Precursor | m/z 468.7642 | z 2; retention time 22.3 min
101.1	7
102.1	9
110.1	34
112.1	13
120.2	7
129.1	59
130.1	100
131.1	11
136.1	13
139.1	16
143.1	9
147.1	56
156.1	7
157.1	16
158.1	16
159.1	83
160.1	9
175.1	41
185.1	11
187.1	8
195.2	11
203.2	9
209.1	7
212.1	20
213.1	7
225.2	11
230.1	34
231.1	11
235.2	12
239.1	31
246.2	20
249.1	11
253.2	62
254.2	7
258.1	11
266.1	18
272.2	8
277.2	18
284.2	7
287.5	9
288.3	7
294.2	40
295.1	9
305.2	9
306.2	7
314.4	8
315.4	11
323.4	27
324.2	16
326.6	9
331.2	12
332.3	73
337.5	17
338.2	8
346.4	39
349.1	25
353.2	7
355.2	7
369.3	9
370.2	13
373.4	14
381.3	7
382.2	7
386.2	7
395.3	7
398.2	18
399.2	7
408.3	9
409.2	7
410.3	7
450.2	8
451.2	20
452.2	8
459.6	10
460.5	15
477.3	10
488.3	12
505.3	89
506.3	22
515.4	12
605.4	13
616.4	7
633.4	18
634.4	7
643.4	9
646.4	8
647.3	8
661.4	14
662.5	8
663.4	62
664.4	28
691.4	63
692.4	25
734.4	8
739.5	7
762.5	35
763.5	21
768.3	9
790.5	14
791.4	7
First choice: RHPNWVK
Match confidence: 0.70
Observed mass: 935.514 Da
Peak labels:
110.1  immonium H
129.1  a1+ or y1-H2O+
147.1  y1+
159.1  immonium W
246.2  y2+
253.2  b4++
266.1  a2+
277.2  b2-NH3+
294.2  b2+
346.4  b5++
488.3  b4-NH3+
505.3  b4+
506.3  b4+ iso1
643.4  y5+
691.4  b5+
692.4  b5+ iso1
790.5  b6+
791.4  b6+ iso1

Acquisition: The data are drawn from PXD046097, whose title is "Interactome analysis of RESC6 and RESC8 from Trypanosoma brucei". The specimen is from Trypanosoma brucei. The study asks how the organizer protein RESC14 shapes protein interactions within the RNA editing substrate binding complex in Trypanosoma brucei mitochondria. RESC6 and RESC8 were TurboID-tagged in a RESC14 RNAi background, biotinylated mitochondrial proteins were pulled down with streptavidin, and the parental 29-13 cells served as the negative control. Recorded for this sample: strain: procyclic form 29-13; material: mitochondrial extract; extract: streptavidin pulldown of biotinylated proteins; genotype: RESC8-TurboID, RESC14 RNAi. Digestion: trypsin. Acquisition: HCD on Orbitrap Fusion Lumos. MS2 resolution: low (0.5 m/z tolerance).